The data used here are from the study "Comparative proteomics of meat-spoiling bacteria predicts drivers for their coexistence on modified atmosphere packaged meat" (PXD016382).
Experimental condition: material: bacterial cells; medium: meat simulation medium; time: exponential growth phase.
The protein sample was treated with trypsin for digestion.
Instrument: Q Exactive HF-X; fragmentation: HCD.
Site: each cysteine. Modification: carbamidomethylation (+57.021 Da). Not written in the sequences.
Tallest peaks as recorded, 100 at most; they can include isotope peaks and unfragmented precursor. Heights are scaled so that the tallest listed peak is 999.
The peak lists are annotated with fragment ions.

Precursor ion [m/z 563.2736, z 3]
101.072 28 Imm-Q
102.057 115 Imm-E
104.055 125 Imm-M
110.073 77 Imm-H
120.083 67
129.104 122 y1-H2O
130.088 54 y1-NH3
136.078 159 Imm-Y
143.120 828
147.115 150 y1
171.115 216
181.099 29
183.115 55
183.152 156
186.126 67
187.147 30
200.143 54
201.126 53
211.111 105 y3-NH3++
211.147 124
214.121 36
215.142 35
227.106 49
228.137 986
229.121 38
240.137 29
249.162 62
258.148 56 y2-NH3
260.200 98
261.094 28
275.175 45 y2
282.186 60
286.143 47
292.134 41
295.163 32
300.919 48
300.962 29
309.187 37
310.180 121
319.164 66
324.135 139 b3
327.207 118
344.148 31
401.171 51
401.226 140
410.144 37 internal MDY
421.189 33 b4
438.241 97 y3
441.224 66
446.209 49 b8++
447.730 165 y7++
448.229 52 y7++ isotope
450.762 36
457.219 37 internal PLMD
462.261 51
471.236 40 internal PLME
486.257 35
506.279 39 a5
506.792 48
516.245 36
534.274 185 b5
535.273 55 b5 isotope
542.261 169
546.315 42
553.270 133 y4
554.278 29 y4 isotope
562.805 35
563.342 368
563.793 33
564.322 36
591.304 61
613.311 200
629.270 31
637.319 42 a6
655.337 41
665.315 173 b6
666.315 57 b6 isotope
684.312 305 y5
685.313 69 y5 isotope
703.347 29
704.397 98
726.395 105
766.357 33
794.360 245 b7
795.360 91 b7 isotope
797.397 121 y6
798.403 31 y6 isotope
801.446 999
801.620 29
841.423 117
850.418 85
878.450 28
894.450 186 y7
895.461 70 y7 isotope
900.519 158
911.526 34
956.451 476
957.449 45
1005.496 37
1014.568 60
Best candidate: ADHPLMEPLMDYQK, 99%
Backbone bonds with an ion: 11 of 13
Apparently also in the isolation window: GIDDIATMYK, charge 2, m/z 563.78; its peaks: 171.115 b2; 286.143 b3; 310.180 y2; 401.171 b4; 441.224 y3; 613.311 y5; 726.395 y6; 841.423 y7; 956.451 y8